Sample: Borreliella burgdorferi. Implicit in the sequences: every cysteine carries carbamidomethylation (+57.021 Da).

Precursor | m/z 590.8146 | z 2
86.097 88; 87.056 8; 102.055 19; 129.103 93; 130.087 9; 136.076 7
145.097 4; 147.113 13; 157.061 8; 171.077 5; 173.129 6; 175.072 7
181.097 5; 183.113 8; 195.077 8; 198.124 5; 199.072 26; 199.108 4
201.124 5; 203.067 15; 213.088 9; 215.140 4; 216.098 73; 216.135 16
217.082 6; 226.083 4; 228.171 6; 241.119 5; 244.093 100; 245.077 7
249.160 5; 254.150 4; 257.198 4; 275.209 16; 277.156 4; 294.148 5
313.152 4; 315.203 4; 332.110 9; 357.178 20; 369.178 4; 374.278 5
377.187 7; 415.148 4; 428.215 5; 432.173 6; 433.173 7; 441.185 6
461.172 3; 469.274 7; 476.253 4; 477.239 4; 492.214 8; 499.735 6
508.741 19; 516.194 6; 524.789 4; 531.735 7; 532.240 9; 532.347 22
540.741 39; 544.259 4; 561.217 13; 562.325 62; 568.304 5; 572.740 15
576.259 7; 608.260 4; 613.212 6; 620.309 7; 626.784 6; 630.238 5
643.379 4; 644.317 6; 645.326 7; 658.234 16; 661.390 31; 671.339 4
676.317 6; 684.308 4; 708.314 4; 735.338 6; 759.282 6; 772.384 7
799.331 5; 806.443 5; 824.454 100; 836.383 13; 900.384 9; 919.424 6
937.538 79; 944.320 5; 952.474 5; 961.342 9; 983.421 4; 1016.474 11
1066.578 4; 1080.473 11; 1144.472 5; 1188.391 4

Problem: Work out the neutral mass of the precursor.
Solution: Multiplying (m/z − 1.00728) by 2 gives a neutral mass of 1179.615 Da.

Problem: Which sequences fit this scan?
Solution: NELT(+79.97)INIRK (0.95)

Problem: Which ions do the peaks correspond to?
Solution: 86.097 imm. L/I, 87.056 a1, 102.055 imm. E, 129.103 y1-H2O, 130.087 y1-NH3, 147.113 y1, 216.098 a2, 226.083 b2-H2O, 244.093 b2, 357.178 b3, 469.274 y7 2+, 508.741 b8-H2O 2+, 524.789 y8-H2O 2+, 806.443 y6-H2O, 824.454 y6, 937.538 y7, 1016.474 b8-H2O, 1066.578 y8